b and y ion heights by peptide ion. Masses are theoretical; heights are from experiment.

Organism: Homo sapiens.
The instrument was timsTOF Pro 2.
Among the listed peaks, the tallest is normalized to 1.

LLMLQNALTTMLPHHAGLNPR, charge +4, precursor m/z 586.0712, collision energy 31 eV
227.175|0.651 "b2",
358.216|0.604 "b3",
382.712|0.640 "y7(2+)",
451.241|0.826 "y8(2+)",
499.768|0.732 "y9(2+)",
556.310|0.523 "y10(2+)",
556.320|0.442 "y5",
599.359|0.488 "b5",
621.830|0.698 "y11(2+)",
627.357|0.535 "y6",
672.354|1.000 "y12(2+)",
713.401|0.558 "b6",
722.878|0.465 "y13(2+)",
764.416|0.721 "y7",
779.420|0.582 "y14(2+)",
784.439|0.302 "b7",
789.431|0.256 "b14(2+)",
814.938|0.151 "y15(2+)",
871.960|0.674 "y16(2+)",
901.475|0.233 "y8",
998.528|0.616 "y9",
1111.612|0.116 "y10"

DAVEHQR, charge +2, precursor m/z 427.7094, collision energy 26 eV
286.140|0.083 "b3",
303.178|0.160 "y2",
440.236|0.559 "y3",
552.241|0.141 "b5",
569.279|1.000 "y4",
668.347|0.377 "y5",
739.385|0.073 "y6"

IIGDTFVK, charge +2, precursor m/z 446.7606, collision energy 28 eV
227.175|0.134 "b2",
246.181|0.104 "y2",
393.250|0.285 "y3",
399.224|0.086 "b4",
494.297|0.337 "y4",
500.271|0.086 "b5",
609.324|0.110 "y5",
666.346|1.000 "y6",
779.430|0.596 "y7"

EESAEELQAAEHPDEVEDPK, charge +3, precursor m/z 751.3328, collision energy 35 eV
244.166|0.839 "y2",
259.092|0.802 "b2",
346.124|0.270 "b3",
359.193|0.154 "y3",
417.162|0.312 "b4",
464.717|0.139 "y8(2+)",
488.235|0.071 "y4",
533.246|0.211 "y9(2+)",
546.204|0.307 "b5",
587.304|0.086 "y5",
597.767|0.115 "y10(2+)",
633.286|0.343 "y11(2+)",
662.786|0.035 "b12(2+)",
668.804|0.686 "y12(2+)",
675.247|0.176 "b6",
711.313|0.020 "b13(2+)",
716.346|0.039 "y6",
732.834|0.802 "y13(2+)",
788.331|0.177 "b7",
789.376|0.576 "y14(2+)",
831.373|0.022 "y7",
833.347|0.022 "b15(2+)",
853.897|0.964 "y15(2+)",
882.882|0.091 "b16(2+)",
916.389|0.127 "b8",
918.418|1.000 "y16(2+)",
928.426|0.422 "y8",
953.937|0.498 "y17(2+)",
987.427|0.062 "b9",
997.453|0.716 "y18(2+)",
1004.916|0.057 "b18(2+)",
1053.443|0.103 "b19(2+)",
1058.464|0.039 "b10",
1061.974|0.066 "y19(2+)",
1065.485|0.071 "y9",
1194.527|0.078 "y10",
1265.564|0.037 "y11",
1324.565|0.061 "b12",
1336.602|0.037 "y12",
1464.660|0.059 "y13",
1665.688|0.017 "b15"

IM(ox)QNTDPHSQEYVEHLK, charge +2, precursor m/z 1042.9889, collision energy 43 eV
397.256|0.882 "y3",
526.298|1.000 "y4",
604.276|0.706 "b5",
719.303|0.824 "b6",
788.430|0.196 "y6",
953.415|0.549 "b8"

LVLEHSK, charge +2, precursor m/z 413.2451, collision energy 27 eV
213.160|0.145 "b2",
234.145|0.238 "y2",
371.204|0.546 "y3",
500.246|0.459 "y4",
613.330|1.000 "y5",
679.377|0.081 "b6",
712.399|0.419 "y6"